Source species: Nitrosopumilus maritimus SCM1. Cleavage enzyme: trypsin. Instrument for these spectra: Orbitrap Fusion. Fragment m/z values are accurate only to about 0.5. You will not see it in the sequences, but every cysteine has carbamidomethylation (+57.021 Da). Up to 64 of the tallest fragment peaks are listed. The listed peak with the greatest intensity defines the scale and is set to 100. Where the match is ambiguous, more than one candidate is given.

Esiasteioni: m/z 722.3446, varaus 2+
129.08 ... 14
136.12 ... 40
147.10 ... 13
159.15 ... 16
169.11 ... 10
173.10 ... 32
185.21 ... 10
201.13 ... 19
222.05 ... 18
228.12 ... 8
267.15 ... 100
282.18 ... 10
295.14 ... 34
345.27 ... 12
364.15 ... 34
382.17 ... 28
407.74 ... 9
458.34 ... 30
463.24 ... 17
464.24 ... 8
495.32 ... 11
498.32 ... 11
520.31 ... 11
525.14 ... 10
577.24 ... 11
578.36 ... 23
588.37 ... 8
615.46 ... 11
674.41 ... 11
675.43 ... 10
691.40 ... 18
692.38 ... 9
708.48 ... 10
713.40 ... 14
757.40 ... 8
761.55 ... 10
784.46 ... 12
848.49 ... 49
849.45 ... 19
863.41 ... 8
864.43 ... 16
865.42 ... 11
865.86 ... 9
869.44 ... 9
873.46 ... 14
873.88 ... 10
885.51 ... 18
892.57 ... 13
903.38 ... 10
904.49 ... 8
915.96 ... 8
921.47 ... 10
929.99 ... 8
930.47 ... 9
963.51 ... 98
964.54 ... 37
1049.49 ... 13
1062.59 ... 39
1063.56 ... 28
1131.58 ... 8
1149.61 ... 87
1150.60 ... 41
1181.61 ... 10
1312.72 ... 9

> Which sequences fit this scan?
{"MYSVDSSTDIGLR": "very high, 99%"}

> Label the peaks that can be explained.
y3 (345.27), y4 (458.34), y6 (674.41), y7 (761.55), y8 (848.49), y9 (963.51), y10 (1062.59), y11 (1149.61), y12 (1312.72), b2 (295.14), b3 (382.17), y11-H2O (1131.58), b3-H2O (364.15), b4-H2O (463.24), b5-H2O (578.36), a2 (267.15), p-H2O^2+ (713.40), Imm-Y (136.12), y8 isotope (849.45), y9 isotope (964.54), y10 isotope (1063.56), y11 isotope (1150.60)

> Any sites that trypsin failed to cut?
It has none.